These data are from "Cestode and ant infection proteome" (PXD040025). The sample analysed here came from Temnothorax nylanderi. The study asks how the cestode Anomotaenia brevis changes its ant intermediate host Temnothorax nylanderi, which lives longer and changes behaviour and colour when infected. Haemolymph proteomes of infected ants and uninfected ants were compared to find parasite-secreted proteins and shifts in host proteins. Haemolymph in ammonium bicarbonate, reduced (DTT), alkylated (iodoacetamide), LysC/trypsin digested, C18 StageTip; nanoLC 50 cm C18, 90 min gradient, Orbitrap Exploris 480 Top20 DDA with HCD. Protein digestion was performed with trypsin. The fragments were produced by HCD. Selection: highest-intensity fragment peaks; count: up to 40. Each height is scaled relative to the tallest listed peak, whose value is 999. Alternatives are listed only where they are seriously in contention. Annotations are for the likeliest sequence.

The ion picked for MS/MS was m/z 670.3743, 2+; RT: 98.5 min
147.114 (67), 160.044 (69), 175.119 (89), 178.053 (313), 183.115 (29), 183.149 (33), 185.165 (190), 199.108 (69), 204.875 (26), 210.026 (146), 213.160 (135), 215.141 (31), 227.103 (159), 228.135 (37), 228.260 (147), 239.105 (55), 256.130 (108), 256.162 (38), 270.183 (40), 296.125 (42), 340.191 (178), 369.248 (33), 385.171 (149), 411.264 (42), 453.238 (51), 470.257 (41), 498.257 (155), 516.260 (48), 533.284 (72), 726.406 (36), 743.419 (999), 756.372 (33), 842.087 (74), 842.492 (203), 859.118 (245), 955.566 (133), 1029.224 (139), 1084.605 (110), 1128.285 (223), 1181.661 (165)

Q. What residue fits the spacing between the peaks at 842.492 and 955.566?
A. Gap of 113.074 observed, consistent with residue mass 113.084 for leucine or isoleucine (L/I).

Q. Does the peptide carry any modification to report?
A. Yes. To be listed: carbamidomethylation on the N-terminus.

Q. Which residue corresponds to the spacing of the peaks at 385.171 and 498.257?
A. A gap of 113.086 fits leucine or isoleucine (L/I), residue mass 113.084.

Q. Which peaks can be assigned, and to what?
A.
* 175.119 = y1
* 743.419 = y6
* 842.492 = y7
* 955.566 = y8
* 1084.605 = y9
* 1181.661 = y10
* 256.130 = b2
* 385.171 = b3
* 498.257 = b4
* 726.406 = y6-NH3
* 228.135 = a2
* 470.257 = a4
* 185.165 = int LV-CO
* 199.108 = int PE-CO
* 213.160 = int LV
* 227.103 = int PE

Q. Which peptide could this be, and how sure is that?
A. [Carbamidomethyl]-TPELVPFPNLR (0.90)